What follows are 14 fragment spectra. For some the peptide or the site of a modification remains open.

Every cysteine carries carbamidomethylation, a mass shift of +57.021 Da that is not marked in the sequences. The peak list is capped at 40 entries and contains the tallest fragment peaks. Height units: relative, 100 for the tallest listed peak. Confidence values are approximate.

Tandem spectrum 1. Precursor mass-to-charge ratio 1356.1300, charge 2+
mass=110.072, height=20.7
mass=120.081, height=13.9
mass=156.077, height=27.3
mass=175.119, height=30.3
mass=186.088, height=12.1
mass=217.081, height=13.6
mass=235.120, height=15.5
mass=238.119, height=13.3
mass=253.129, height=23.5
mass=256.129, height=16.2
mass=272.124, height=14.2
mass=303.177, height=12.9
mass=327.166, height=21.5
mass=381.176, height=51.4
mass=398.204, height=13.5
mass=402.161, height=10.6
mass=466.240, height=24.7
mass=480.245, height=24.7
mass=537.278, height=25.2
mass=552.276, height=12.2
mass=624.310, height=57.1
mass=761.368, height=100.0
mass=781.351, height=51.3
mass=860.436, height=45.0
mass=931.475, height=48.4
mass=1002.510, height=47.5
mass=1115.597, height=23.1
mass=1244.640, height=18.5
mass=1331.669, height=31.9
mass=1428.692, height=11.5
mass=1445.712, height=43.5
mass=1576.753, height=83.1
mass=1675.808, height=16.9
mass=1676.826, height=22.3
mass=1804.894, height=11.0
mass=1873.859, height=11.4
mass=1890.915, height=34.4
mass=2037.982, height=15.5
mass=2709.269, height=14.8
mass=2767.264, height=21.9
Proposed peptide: DGVSEGQFSQVMNSELAAVHSAYQR with an M+1 precursor (confident, 99%)
Assignments: {"immonium H": 110.072, "immonium F": 120.081, "y1": 175.119, "int. GQ": 186.088, "int. SE": 217.081, "b3": 272.124, "y2": 303.177, "int. SEGQ": 402.161, "y3": 466.240, "y4": 537.278, "y5": 624.310, "y6": 761.368, "y7": 860.436, "y8": 931.475, "y9": 1002.510, "y10": 1115.597, "y11": 1244.640, "y12": 1331.669, "y13-NH3": 1428.692, "y13": 1445.712, "y14": 1576.753, "y15": 1675.808, "y15 iso1": 1676.826, "y17": 1890.915, "y18": 2037.982}

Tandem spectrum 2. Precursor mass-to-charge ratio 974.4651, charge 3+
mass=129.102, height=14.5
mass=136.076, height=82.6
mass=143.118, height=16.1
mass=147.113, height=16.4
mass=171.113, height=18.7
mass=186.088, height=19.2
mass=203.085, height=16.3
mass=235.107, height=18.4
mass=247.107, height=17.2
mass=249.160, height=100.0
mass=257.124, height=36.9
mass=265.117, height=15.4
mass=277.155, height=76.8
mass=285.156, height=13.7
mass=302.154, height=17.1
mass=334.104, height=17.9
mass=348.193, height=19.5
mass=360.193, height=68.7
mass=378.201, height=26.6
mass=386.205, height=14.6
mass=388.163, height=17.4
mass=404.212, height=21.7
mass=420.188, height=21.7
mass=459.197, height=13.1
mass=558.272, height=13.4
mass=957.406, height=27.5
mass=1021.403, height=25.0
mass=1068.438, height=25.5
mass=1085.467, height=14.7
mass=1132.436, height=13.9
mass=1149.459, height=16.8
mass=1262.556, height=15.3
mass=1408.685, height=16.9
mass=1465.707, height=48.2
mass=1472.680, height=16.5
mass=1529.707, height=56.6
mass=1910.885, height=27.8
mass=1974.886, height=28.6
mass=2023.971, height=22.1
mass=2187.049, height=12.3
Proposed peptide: IYAGQMAVLGSTAEGPLIQHM[Oxidation]W[Dioxidation]DQEK (doubtful, 35%)
Assignments: {"y1-H2O": 129.102, "immonium Y": 136.076, "int. AV-CO": 143.118, "y1": 147.113, "int. AV": 171.113, "int. GQ": 186.088, "int. MA": 203.085, "int. YA": 235.107, "a2": 249.160, "int. AGQ": 257.124, "b2": 277.155, "int. MAV": 302.154, "int. W[Dioxidation]D": 334.104, "b3": 348.193, "y3-H2O": 386.205, "int. AGQM": 388.163, "y3": 404.212, "int. YAGQ": 420.188, "y7-CH4SO": 957.406, "y7": 1021.403, "y8-CH4SO": 1085.467, "y8-NH3": 1132.436, "y8": 1149.459, "y9": 1262.556, "y11-CH4SO": 1408.685, "y12-CH4SO": 1465.707, "y11": 1472.680, "y12": 1529.707, "y17-CH4SO": 1910.885, "y17": 1974.886, "y18-CH4SO": 2023.971, "y19": 2187.049}

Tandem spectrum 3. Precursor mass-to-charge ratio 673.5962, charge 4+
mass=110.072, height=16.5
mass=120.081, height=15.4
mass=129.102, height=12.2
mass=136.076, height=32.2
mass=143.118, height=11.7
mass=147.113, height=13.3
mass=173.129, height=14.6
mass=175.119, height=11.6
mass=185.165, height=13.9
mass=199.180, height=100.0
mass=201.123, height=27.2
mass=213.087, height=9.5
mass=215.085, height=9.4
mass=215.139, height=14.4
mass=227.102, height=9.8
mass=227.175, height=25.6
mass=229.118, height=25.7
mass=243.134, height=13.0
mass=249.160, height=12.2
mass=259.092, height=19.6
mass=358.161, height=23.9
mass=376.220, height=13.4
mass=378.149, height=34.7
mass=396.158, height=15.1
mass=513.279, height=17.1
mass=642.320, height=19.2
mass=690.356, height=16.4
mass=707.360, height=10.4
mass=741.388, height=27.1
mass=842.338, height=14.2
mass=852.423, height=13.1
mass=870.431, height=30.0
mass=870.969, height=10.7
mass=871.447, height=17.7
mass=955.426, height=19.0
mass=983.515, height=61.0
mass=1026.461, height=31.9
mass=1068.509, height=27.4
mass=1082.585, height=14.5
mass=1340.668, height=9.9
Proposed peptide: LIEVSHW[Dioxidation]GNIAVEEVIEVEHTGAK (doubtful, 35%)
Assignments: {"immonium H": 110.072, "y1-H2O": 129.102, "y1": 147.113, "a2": 199.180, "y2-NH3": 201.123, "int. IE-CO": 215.139, "b2": 227.175, "int. EV": 229.118, "int. IE": 243.134, "int. EE": 259.092, "int. VEE": 358.161, "y4": 376.220, "y5": 513.279, "y6": 642.320, "y7": 741.388, "y8-H2O": 852.423, "y8": 870.431, "y9": 983.515, "b9": 1068.509, "y10": 1082.585, "y12": 1340.668}

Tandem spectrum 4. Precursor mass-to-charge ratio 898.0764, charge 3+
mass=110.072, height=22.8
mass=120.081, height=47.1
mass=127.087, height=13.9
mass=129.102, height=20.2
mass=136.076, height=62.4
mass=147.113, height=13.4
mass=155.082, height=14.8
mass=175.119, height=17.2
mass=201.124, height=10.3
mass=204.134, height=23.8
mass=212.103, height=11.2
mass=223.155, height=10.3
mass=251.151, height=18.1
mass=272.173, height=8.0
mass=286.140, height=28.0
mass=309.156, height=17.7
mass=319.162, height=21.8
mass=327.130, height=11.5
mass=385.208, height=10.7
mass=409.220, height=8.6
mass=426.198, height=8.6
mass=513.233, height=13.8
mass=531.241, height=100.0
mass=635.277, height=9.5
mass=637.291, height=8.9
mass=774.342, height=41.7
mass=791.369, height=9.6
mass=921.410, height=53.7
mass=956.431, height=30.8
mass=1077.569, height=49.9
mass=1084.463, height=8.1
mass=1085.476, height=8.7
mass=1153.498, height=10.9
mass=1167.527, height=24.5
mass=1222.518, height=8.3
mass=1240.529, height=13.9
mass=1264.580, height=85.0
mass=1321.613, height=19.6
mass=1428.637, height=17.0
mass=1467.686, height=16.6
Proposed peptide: HLSSFSDFYSSLGPPNPDNVPDDGK (confident, 99%)
Assignments: {"immonium H": 110.072, "immonium F": 120.081, "int. GP-CO": 127.087, "y1-H2O": 129.102, "immonium Y": 136.076, "y1": 147.113, "int. GP": 155.082, "int. LS": 201.124, "y2": 204.134, "int. PN": 212.103, "a2": 223.155, "b2": 251.151, "int. PPN": 309.156, "y3": 319.162, "int. NPD": 327.130, "int. PDNV": 426.198, "y5-H2O": 513.233, "y5": 531.241, "int. PPNPDN": 635.277, "int. PNPDNV": 637.291, "b7": 774.342, "b8": 921.410, "y9": 956.431, "b10-H2O": 1153.498, "y11": 1167.527, "b11-H2O": 1240.529, "y12": 1264.580, "y13": 1321.613, "b13": 1428.637}

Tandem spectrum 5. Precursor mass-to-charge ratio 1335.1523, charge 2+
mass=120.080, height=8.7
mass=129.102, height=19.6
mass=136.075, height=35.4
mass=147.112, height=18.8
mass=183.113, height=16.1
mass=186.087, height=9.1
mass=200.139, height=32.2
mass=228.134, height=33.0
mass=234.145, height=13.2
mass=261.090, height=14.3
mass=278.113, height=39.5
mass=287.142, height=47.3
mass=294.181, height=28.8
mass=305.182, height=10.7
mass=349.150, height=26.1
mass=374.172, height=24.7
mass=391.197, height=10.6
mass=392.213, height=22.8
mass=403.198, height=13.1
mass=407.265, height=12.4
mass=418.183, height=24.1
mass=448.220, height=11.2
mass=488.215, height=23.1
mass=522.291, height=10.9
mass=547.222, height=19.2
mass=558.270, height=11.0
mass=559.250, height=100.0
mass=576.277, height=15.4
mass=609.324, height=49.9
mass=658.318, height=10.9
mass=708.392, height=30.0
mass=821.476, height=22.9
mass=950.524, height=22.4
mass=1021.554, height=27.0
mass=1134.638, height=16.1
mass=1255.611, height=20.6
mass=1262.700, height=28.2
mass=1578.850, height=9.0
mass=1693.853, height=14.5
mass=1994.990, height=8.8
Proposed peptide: QVYNAVDDAN[Deamidated]STQGALAELVSDIFK (fairly confident, 95%)
Assignments: {"immonium F": 120.080, "y1-H2O": 129.102, "immonium Y": 136.075, "y1": 147.112, "int. NA": 186.087, "a2": 200.139, "b2": 228.134, "int. YN": 278.113, "y2": 294.181, "int. YNA": 349.150, "b3-NH3": 374.172, "b3": 391.197, "y3": 407.265, "int. VYNA": 448.220, "b4-NH3": 488.215, "y4": 522.291, "b5-H2O": 558.270, "b5-NH3": 559.250, "b5": 576.277, "y5": 609.324, "b6-NH3": 658.318, "y6": 708.392, "y7": 821.476, "y8": 950.524, "y9": 1021.554, "y10": 1134.638, "y12": 1262.700, "y16": 1693.853}

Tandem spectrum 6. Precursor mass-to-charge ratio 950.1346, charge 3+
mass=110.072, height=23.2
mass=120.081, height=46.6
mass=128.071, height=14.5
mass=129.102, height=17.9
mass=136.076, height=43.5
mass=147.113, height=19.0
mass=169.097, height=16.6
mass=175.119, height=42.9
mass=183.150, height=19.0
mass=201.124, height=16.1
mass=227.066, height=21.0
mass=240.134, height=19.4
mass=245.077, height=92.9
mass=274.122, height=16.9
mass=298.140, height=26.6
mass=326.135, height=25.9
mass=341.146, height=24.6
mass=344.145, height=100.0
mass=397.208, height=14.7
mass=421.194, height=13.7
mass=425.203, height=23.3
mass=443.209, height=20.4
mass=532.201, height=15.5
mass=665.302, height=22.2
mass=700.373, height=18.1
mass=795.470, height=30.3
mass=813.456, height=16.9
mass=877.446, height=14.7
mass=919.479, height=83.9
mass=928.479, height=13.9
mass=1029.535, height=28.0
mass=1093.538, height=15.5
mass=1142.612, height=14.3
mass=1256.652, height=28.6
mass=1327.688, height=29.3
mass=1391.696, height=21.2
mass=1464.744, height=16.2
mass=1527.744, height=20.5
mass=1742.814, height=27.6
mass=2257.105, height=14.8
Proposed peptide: EDVVFLCLVENHANLTDIVNAM[Oxidation]SAR with an M+2 precursor (fairly confident, 90%)
Assignments: {"immonium H": 110.072, "immonium F": 120.081, "y1": 175.119, "b2-H2O": 227.066, "b2": 245.077, "int. LC": 274.122, "b3-H2O": 326.135, "b3": 344.145, "b4-H2O": 425.203, "b4": 443.209, "y6": 665.302, "y7-CH4SO": 700.373, "y8-CH4SO": 813.456, "y9-CH4SO": 928.479, "y10-CH4SO": 1029.535, "y10": 1093.538, "y11-CH4SO": 1142.612, "y12-CH4SO": 1256.652, "y13-CH4SO": 1327.688, "y13": 1391.696, "y20": 2257.105}

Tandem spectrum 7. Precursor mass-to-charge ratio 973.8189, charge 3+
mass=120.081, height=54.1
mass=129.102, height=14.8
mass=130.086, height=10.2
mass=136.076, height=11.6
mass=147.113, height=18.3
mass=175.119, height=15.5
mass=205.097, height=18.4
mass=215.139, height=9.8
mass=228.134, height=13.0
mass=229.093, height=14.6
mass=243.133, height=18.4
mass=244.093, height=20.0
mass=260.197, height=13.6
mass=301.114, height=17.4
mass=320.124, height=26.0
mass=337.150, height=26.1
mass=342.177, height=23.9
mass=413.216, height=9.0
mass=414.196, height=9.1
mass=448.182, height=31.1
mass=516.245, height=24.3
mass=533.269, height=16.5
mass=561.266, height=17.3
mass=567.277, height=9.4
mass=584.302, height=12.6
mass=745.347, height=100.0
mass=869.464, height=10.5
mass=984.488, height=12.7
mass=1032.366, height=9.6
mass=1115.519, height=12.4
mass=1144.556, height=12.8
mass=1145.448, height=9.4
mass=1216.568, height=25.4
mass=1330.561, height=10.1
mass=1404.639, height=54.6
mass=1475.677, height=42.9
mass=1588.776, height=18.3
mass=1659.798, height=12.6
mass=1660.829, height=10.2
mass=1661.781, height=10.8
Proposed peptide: FGDQILEINNIALAGMTMDQCHAILK with an M+3 precursor (leaning, 80%); else FGDQILEIN[Deamidated]NIALAGMTMDQCHAILK with an M+2 precursor (doubtful, 10%); else FGDQILEINNIALAGMTMDQCHALLK with an M+3 precursor (doubtful, 5%); else FGDQILEINN[Deamidated]IALAGMTMDQCHAILK with an M+2 precursor (doubtful, 5%)
Assignments under the best match: {"immonium F": 120.081, "y1-H2O": 129.102, "y1-NH3": 130.086, "y1": 147.113, "b2": 205.097, "int. LE-CO": 215.139, "int. IN": 228.134, "int. NN": 229.093, "int. LE": 243.133, "int. DQ": 244.093, "y2": 260.197, "int. GDQ": 301.114, "b3": 320.124, "int. INN": 342.177, "int. NNIA": 413.216, "int. GDQI": 414.196, "b4": 448.182, "a5": 533.269, "b5": 561.266, "y7": 869.464, "y8": 984.488, "b10": 1144.556, "y10": 1216.568, "y12": 1404.639, "y13": 1475.677, "y15": 1659.798}

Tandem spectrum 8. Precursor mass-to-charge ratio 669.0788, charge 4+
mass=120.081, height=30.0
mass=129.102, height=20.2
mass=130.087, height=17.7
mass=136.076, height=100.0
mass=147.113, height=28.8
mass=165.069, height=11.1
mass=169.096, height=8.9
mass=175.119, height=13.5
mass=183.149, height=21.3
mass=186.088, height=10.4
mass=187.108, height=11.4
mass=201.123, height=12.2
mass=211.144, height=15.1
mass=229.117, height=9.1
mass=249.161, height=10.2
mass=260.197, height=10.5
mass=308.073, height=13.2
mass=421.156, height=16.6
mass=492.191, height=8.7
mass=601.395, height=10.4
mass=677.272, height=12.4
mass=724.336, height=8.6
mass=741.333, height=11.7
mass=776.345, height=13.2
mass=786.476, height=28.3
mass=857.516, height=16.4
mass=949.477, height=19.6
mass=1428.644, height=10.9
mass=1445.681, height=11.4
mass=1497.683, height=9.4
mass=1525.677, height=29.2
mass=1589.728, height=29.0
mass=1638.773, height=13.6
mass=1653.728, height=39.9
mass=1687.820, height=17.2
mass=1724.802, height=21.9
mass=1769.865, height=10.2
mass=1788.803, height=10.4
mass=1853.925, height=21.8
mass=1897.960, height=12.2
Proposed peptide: M[Oxidation]CLAANVPLIETGTAGYAGQVELIK with a calcium ion in place of two protons (+37.947 Da); the site is not settled (fairly confident, 90%)
Assignments: {"y1-H2O": 129.102, "y1-NH3": 130.087, "immonium Y": 136.076, "y1": 147.113, "int. PL-CO": 183.149, "int. AN": 186.088, "int. VE-CO": 201.123, "int. PL": 211.144, "int. VE": 229.117, "y2": 260.197, "b2": 308.073, "b3": 421.156, "b4": 492.191, "y5": 601.395, "b6": 677.272, "b7": 776.345, "y7": 786.476, "y8": 857.516, "y18²⁺": 949.477, "a14": 1497.683, "b14": 1525.677, "b16-CH4SO": 1589.728, "b16": 1653.728, "y16": 1687.820, "y18": 1897.960}

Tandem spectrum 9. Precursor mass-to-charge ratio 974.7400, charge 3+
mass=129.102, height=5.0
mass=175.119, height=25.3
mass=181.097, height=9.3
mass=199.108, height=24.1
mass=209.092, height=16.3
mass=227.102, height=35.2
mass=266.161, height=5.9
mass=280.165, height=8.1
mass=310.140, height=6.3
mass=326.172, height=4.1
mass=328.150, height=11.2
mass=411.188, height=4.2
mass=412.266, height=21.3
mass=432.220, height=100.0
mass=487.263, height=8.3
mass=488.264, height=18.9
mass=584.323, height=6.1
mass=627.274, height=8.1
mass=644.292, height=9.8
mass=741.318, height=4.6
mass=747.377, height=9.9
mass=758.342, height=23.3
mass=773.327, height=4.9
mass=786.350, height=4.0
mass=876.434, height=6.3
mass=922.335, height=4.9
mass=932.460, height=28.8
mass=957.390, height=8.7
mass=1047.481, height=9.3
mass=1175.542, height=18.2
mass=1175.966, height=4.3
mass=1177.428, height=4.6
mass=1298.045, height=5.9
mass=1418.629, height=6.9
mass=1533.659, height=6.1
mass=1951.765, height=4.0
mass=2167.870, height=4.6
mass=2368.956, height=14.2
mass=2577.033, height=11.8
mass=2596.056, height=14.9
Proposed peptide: EPVPETTSQ[Deamidated]ECEDNEGADGQYGDHKK with an M+1 precursor (tentative, 55%); else EPVPETTSQECEDNEGADGQYGDHKK with an M+2 precursor (doubtful, 30%)
The 1 Da shift has two readings: isotope or deamidation.
Assignments under the best match: {"y1-H2O": 129.102, "a2": 199.108, "b2-H2O": 209.092, "b2": 227.102, "int. HK": 266.161, "int. PET-H2O": 310.140, "b3": 326.172, "int. PET": 328.150, "y3": 412.266, "y5": 584.323, "y12-NH3²⁺": 644.292, "y6": 747.377, "y8": 932.460, "y9": 1047.481, "y11": 1175.542, "y13": 1418.629, "y14": 1533.659, "y17": 1951.765, "y19": 2167.870, "y23": 2596.056}

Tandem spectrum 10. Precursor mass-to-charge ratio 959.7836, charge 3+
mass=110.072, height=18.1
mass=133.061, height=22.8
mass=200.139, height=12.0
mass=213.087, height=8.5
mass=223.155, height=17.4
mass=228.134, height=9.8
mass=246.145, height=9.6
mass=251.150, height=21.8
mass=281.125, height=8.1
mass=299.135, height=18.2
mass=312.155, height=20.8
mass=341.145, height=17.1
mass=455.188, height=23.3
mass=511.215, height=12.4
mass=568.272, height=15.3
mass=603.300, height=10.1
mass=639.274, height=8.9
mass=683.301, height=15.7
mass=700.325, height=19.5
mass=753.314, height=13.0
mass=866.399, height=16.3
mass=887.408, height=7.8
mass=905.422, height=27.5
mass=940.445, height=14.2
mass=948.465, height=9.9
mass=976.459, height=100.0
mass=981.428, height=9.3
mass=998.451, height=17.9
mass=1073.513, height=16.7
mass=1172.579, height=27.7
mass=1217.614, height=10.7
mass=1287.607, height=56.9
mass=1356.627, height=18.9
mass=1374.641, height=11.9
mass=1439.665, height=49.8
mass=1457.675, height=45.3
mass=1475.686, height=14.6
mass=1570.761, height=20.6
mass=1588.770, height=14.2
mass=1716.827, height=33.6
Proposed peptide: HITNHSTNAPVDSTLQYPSNPDQNLN (confident, 99%)
Assignments: {"immonium H": 110.072, "y1": 133.061, "int. PD": 213.087, "a2": 223.155, "y2-H2O": 228.134, "y2": 246.145, "b2": 251.150, "int. PSN-H2O": 281.125, "int. PSN": 299.135, "int. PVD": 312.155, "int. PDQ": 341.145, "int. NPDQ": 455.188, "int. PSNPD": 511.215, "int. PDQNL": 568.272, "b5": 603.300, "int. PSNPDQ": 639.274, "y6-NH3": 683.301, "y6": 700.325, "b8-H2O": 887.408, "b8": 905.422, "b17²⁺": 940.445, "a9": 948.465, "b9": 976.459, "y9-NH3": 981.428, "y9": 998.451, "b10": 1073.513, "b11": 1172.579, "b12": 1287.607, "b13-H2O": 1356.627, "b13": 1374.641, "b14-H2O": 1457.675, "b14": 1475.686, "b15-H2O": 1570.761, "b15": 1588.770, "b16": 1716.827}

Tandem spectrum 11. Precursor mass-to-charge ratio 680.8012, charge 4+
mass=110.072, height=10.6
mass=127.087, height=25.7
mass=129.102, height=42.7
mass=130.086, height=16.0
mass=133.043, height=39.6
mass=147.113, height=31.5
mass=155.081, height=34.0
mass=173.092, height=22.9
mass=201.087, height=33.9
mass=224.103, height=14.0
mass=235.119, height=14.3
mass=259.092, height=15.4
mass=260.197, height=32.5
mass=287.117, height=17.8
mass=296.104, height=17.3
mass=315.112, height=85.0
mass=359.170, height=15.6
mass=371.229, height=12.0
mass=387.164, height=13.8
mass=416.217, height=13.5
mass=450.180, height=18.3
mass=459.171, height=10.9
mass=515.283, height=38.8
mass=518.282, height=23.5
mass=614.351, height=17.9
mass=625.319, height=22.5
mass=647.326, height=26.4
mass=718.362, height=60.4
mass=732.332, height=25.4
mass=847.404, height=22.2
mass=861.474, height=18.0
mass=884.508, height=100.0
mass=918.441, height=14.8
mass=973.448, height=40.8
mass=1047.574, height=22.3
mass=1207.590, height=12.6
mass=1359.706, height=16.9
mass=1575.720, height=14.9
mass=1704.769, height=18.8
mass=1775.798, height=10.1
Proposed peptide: KTDAVVEDDPHLS[Phospho]EGEAEAEEELK (fairly confident, 90%)
Assignments: {"immonium H": 110.072, "y1-H2O": 129.102, "y1-NH3": 130.086, "y1": 147.113, "b3²⁺": 173.092, "int. EA": 201.087, "int. PH": 235.119, "int. EE": 259.092, "y2": 260.197, "y3-H2O": 371.229, "b4": 416.217, "int. VEDD": 459.171, "b5": 515.283, "y4": 518.282, "b6": 614.351, "y5": 647.326, "y6": 718.362, "y7": 847.404, "y8": 918.441, "b9": 973.448, "b15-H3PO4": 1575.720, "b16-H3PO4": 1704.769, "b17-H3PO4": 1775.798}

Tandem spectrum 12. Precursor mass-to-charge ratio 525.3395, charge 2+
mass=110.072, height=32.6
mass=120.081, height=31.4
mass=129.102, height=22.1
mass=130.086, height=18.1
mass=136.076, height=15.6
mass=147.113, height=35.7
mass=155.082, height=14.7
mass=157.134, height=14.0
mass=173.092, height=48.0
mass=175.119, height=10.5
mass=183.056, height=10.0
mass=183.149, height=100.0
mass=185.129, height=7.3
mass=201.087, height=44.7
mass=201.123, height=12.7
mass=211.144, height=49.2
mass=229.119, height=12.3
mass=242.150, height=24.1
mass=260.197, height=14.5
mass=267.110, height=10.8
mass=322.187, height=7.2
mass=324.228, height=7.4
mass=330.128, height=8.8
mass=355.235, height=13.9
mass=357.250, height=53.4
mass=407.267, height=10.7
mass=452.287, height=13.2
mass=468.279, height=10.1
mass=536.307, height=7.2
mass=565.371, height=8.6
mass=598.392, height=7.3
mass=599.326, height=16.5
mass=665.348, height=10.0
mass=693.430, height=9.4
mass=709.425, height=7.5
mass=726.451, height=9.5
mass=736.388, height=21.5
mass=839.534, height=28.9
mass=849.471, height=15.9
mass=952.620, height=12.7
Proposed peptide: PLLQLQPIK (fairly confident, 95%)
Assignments: {"y1-H2O": 129.102, "y1-NH3": 130.086, "y1": 147.113, "a2": 183.149, "b2": 211.144, "int. LQ": 242.150, "y2": 260.197, "b3": 324.228, "int. LLQ": 355.235, "y3": 357.250, "b4": 452.287, "y4-NH3": 468.279, "b5": 565.371, "y5": 598.392, "b6": 693.430, "y6-NH3": 709.425, "y6": 726.451, "y7": 839.534, "y8": 952.620}

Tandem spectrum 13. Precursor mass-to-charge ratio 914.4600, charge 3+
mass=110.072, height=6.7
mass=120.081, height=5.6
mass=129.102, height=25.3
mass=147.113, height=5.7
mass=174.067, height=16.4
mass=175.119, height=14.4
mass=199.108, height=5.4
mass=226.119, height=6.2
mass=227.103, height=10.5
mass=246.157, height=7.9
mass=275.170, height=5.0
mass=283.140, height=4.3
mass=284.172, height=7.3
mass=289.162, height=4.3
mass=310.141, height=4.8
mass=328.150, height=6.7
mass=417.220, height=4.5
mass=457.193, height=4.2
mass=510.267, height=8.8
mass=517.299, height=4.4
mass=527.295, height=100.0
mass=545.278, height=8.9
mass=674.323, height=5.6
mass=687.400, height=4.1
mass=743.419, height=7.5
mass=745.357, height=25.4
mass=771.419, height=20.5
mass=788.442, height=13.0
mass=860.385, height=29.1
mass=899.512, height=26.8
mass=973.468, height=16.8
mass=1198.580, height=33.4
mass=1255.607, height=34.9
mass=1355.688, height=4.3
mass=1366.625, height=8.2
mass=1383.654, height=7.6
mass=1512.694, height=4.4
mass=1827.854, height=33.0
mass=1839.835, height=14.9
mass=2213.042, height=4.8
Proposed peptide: RVVGDPFKPETEQGPQIDAEQQNR with an M+3 precursor (confident, 99%)
Assignments: {"immonium F": 120.081, "y1": 175.119, "int. PE-CO": 199.108, "int. PQ": 226.119, "int. PE": 227.103, "int. QGP": 283.140, "y2": 289.162, "int. PET-H2O": 310.141, "int. PET": 328.150, "y3": 417.220, "int. PETE": 457.193, "b5-NH3": 510.267, "b5": 527.295, "y4": 545.278, "y5": 674.323, "a7": 743.419, "y6": 745.357, "b7": 771.419, "y7": 860.385, "b8": 899.512, "y8": 973.468, "y10": 1198.580, "y11": 1255.607, "b12": 1355.688, "y12-NH3": 1366.625, "y12": 1383.654, "y13": 1512.694, "y16": 1839.835}

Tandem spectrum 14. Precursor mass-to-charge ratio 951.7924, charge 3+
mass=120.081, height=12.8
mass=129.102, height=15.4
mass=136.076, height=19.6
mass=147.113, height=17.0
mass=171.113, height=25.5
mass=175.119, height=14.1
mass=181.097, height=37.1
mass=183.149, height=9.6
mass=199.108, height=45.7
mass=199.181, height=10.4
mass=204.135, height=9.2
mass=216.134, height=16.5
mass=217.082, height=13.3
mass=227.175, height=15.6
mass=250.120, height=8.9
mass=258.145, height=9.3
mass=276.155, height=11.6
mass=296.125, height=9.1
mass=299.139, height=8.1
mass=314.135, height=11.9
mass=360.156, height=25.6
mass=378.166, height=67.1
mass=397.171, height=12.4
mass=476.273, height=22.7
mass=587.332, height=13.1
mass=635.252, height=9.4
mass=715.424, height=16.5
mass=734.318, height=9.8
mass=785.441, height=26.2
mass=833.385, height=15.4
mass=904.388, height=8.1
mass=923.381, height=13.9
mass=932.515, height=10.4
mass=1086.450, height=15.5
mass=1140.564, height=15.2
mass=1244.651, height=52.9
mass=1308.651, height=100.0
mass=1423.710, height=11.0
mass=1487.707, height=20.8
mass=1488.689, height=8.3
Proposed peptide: RGPLYKPDTDTCGDCALFPIIEEGK with an M+1 precursor (fairly confident, 90%)
Assignments: {"immonium F": 120.081, "y1-H2O": 129.102, "immonium Y": 136.076, "y1": 147.113, "y2": 204.135, "int. PDT-H2O": 296.125, "int. PDT": 314.135, "b5": 587.332, "b6": 715.424, "y7": 785.441, "b16²⁺": 904.388, "y8": 932.515}

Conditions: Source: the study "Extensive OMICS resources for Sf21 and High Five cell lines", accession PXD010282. Species in the dataset: Spodoptera frugiperda and Trichoplusia ni. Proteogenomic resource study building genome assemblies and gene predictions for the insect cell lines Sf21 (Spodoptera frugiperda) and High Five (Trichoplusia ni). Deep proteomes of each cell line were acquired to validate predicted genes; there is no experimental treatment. The protease here was trypsin. The peak lists were processed by MaxQuant, which moves fragments of known charge to their 1+ m/z.